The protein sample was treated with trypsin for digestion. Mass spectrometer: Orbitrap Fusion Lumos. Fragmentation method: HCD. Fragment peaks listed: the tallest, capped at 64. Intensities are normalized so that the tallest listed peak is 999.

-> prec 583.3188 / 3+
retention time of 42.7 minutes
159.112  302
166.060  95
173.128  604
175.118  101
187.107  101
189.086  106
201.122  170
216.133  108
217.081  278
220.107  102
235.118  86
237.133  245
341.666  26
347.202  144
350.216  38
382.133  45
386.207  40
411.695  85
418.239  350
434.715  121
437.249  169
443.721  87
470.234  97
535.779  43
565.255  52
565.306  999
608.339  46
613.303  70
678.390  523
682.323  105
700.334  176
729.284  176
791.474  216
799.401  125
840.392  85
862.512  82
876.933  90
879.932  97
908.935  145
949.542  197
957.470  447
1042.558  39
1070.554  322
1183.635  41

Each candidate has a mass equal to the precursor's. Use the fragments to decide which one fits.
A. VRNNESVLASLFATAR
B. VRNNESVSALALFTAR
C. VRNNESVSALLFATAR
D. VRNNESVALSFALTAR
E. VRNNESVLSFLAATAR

C, that is, VRNNESVSALLFATAR.

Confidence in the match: secure
Fragment ions: 565.31 is y5, 678.39 is y6, 957.47 is b9, 418.24 is y4, 1070.55 is b10, 159.11 is int(SV-28), 217.08 is int(ES), 791.47 is y7, 949.54 is y9, 700.33 is b6, 347.20 is y3, 799.40 is b7, 434.72 is b8-18^2, 189.09 is int(ES-28), 682.32 is b6-18, 175.12 is y1, 187.11 is int(SV), 470.23 is b9-18^2, 443.72 is b8^2, 862.51 is y8, 613.30 is b5, 535.78 is b10^2, 1183.64 is b11, 1042.56 is a10, 341.67 is b6-18^2